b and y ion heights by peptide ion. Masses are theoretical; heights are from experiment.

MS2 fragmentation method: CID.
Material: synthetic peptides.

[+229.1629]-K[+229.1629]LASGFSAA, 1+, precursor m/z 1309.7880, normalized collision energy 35
(587.4281; 700) "b1"
(700.5121; 490) "b2"
(771.5493; 550) "b3"
(858.5813; 350) "b4"
(915.6028; 340) "b5"
(1062.6711; 820) "b6"
(1149.7032; 750) "b7"
(1220.7404; 1000) "b8"

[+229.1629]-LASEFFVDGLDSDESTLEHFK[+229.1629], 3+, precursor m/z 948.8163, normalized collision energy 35
(330.7052; 105) "y3 2+"
(343.2543; 368) "b1"
(376.2757; 1000) "y1"
(414.2914; 53) "b2"
(451.7685; 105) "y5 2+"
(501.3234; 105) "b3"
(523.3442; 526) "y2"
(545.8083; 316) "y7 2+"
(610.3297; 263) "y8 2+"
(630.3660; 263) "b4"
(660.4031; 579) "y3"
(667.8431; 105) "y9 2+"
(711.3591; 211) "y10 2+"
(768.8726; 263) "y11 2+"
(777.4344; 368) "b5"
(789.4457; 526) "y4"
(825.4146; 263) "y12 2+"
(853.9254; 842) "y13 2+"
(902.5297; 631) "y5"
(911.4388; 684) "y14 2+"
(924.5028; 842) "b6"
(960.9730; 105) "y15 2+"
(1003.5774; 316) "y6"
(1023.5712; 368) "b7"
(1034.5072; 421) "y16 2+"
(1090.6094; 316) "y7"
(1108.0415; 105) "y17 2+"
(1138.5981; 842) "b8"
(1161.5524; 368) "b19 2+"
(1172.5627; 211) "y18 2+"
(1195.6196; 316) "b9"
(1216.0787; 211) "y19 2+"
(1219.6520; 158) "y8"
(1235.0865; 368) "b20 2+"
(1251.5973; 368) "y20 2+"
(1308.7037; 421) "b10"
(1334.6790; 421) "y9"
(1421.7109; 158) "y10"
(1423.7307; 316) "b11"
(1510.7627; 53) "b12"
(1536.7379; 105) "y11"
(1706.8435; 53) "y13"

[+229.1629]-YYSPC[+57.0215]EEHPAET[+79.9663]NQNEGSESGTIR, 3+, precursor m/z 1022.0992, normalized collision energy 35
(393.2336; 80) "b1"
(403.7038; 10) "y8 2+"
(446.2722; 140) "y4"
(533.3042; 230) "y5"
(556.2969; 130) "b2"
(589.2758; 30) "y11 2+"
(643.3289; 210) "b3"
(646.2973; 40) "y12 2+"
(648.2819; 790) "b8 2+"
(662.3468; 160) "y6"
(696.8082; 70) "b9 2+"
(732.3268; 410) "b10 2+"
(736.8043; 50) "y13 2+"
(740.3817; 30) "b4"
(749.3788; 190) "y7"
(796.8481; 730) "b11 2+"
(801.3256; 70) "y14 2+"
(806.4003; 470) "y8"
(836.8441; 960) "y15 2+"
(885.3705; 750) "y16 2+"
(887.3551; 130) "b12 2+"
(900.4123; 130) "b5"
(935.4429; 290) "y9"
(944.3765; 220) "b13 2+"
(953.9000; 90) "y17 2+"
(1008.4058; 110) "b14 2+"
(1029.4550; 350) "b6"
(1049.4858; 390) "y10"
(1065.4272; 180) "b15 2+"
(1082.9426; 80) "y19 2+"
(1129.9486; 400) "b16 2+"
(1158.4974; 1000) "b7"
(1162.9579; 150) "y20 2+"
(1177.5443; 80) "y11"
(1201.9753; 40) "b18 2+"
(1211.4843; 40) "y21 2+"
(1255.0002; 50) "y22 2+"
(1266.4966; 190) "b19 2+"
(1291.5873; 460) "y12"
(1295.5564; 970) "b8"
(1310.0127; 50) "b20 2+"
(1336.5320; 60) "y23 2+"
(1338.5234; 60) "b21 2+"
(1389.0472; 20) "b22 2+"
(1392.6091; 40) "b9"
(1445.5892; 140) "b23 2+"
(1463.6462; 30) "b10"
(1472.6013; 100) "y13"
(1592.6888; 10) "b11"
(1601.6439; 20) "y14"
(1672.6810; 220) "y15"
(1769.7338; 210) "y16"
(1887.7458; 50) "b13"
(1906.7927; 10) "y17"

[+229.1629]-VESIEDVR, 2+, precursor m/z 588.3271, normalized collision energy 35
(175.1190; 30) "y1"
(274.1874; 770) "y2"
(329.2386; 10) "b1"
(389.2143; 20) "y3"
(458.2812; 40) "b2"
(545.3132; 10) "b3"
(658.3973; 30) "b4"
(718.3730; 20) "y6"
(787.4399; 50) "b5"
(847.4156; 20) "y7"
(902.4669; 1000) "b6"
(1001.5353; 20) "b7"

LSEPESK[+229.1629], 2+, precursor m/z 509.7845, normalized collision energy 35
(201.1234; 20) "b2"
(330.1660; 70) "b3"
(345.2052; 1000) "y4 2+"
(376.2757; 150) "y1"
(409.7265; 110) "y5 2+"
(427.2187; 20) "b4"
(453.2425; 20) "y6 2+"
(463.3078; 150) "y2"
(556.2613; 30) "b5"
(592.3503; 50) "y3"
(643.2933; 30) "b6"
(689.4031; 680) "y4"
(818.4457; 20) "y5"

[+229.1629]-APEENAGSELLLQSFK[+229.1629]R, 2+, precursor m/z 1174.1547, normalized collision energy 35
(527.3027; 70) "b3"
(532.3768; 20) "y2"
(617.3976; 10) "y8 2+"
(656.3453; 100) "b4"
(679.4453; 40) "y3"
(753.9457; 20) "y11 2+"
(766.4773; 130) "y4"
(770.3882; 100) "b5"
(789.4643; 30) "y12 2+"
(841.4253; 80) "b6"
(846.4857; 90) "y13 2+"
(894.5359; 120) "y5"
(898.4468; 60) "b7"
(911.0070; 130) "y14 2+"
(975.5283; 20) "y15 2+"
(985.4788; 50) "b8"
(1007.6199; 170) "y6"
(1024.0547; 1000) "y16 2+"
(1087.0989; 150) "b16 2+"
(1114.5214; 200) "b9"
(1120.7040; 460) "y7"
(1227.6055; 120) "b10"
(1233.7881; 220) "y8"
(1340.6896; 130) "b11"
(1362.8307; 60) "y9"
(1449.8627; 50) "y10"
(1453.7736; 110) "b12"
(1506.8842; 170) "y11"
(1577.9213; 130) "y12"
(1581.8322; 110) "b13"
(1668.8641; 30) "b14"
(1691.9642; 190) "y13"
(1815.9326; 20) "b15"
(1821.0068; 110) "y14"
(1950.0493; 20) "y15"